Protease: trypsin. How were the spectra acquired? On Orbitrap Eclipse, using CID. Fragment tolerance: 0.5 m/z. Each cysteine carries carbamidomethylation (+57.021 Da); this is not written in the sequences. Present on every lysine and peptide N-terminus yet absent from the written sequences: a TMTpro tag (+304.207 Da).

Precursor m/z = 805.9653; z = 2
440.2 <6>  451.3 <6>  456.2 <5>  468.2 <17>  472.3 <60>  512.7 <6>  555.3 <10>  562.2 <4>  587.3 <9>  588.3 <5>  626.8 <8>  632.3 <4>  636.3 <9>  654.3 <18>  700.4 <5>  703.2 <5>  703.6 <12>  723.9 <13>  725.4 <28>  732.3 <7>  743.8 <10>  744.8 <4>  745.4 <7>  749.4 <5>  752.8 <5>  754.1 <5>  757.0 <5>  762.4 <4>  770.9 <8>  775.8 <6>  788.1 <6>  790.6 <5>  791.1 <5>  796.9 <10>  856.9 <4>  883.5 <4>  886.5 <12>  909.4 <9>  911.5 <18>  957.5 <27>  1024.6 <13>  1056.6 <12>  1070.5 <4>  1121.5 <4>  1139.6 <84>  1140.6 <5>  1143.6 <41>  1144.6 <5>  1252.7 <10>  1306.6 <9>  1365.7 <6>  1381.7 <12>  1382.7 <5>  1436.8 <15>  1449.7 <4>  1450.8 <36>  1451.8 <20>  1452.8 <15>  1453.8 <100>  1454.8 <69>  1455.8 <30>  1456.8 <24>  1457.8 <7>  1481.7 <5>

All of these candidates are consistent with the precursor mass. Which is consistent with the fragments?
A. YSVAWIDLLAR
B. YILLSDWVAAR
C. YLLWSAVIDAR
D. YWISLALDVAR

It is A, YSVAWIDLLAR. b and y ions matched in the spectrum: 17 for A, 4 for B, 4 for C and 7 for D.

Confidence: 99%
Annotated peaks: a1 = 440.2, b1 = 468.2, y4 = 472.3, b2 = 555.3, y5 = 587.3, b3-H2O = 636.3, b3 = 654.3, y6 = 700.4, b4 = 725.4, prec-H2O²⁺ = 796.9, a5 = 883.5, y7 = 886.5, b5 = 911.5, y8 = 957.5, b6 = 1024.6, y9 = 1056.6, b7-H2O = 1121.5, b7 = 1139.6, b7+i = 1140.6, y10 = 1143.6, y10+i = 1144.6, b8 = 1252.7, b9 = 1365.7, b10 = 1436.8